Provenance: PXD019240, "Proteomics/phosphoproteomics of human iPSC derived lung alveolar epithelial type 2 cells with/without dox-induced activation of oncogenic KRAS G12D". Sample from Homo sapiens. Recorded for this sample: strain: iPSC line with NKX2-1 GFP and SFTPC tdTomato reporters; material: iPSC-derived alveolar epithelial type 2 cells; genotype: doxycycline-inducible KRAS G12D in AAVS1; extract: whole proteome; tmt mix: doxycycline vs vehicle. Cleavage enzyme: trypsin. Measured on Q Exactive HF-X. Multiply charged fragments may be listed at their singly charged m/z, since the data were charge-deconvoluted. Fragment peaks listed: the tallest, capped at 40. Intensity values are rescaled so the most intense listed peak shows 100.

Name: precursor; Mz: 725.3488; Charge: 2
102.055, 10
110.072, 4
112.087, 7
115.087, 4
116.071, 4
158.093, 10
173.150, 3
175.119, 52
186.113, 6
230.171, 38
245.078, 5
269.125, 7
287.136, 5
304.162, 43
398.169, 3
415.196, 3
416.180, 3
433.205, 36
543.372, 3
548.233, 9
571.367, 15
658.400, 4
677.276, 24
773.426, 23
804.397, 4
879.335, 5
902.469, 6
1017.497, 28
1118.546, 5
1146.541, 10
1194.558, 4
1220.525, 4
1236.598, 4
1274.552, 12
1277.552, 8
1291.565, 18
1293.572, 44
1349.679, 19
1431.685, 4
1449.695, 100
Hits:
* (tmt)-LK(succ)SDEDEER	probable
Modifications: a TMT 6/10/11-plex tag on the N-terminus and succinylation on K2; Elemental formula: C56[13C]4H97N14[15N]O26; Calculated mass: 1448.6834 Da; Protein's organism: Homo sapiens; Measured neutral mass: 1448.683 Da; Order not shown by the fragments: L1-K2
Fragment ions: 102.06 (imm. E) | 112.09 (imm. R-NH3) | 158.09 (y(1)-NH3) | 175.12 (y(1)) | 230.17 (whole tag) | 245.08 (internal DE) | 287.14 (y(2)-NH3) | 304.16 (y(2)) | 415.20 (y(3)-H2O) | 416.18 (y(3)-NH3) | 433.21 (y(3)) | 543.37 (a(2)) | 548.23 (y(4)) | 571.37 (b(2)) | 658.40 (b(3)) | 677.28 (y(5)) | 773.43 (b(4)) | 879.34 (y(7)) | 902.47 (b(5)) | 1017.50 (b(6)) | 1118.55 (a(7)) | 1146.54 (b(7)) | 1449.70 (precursor)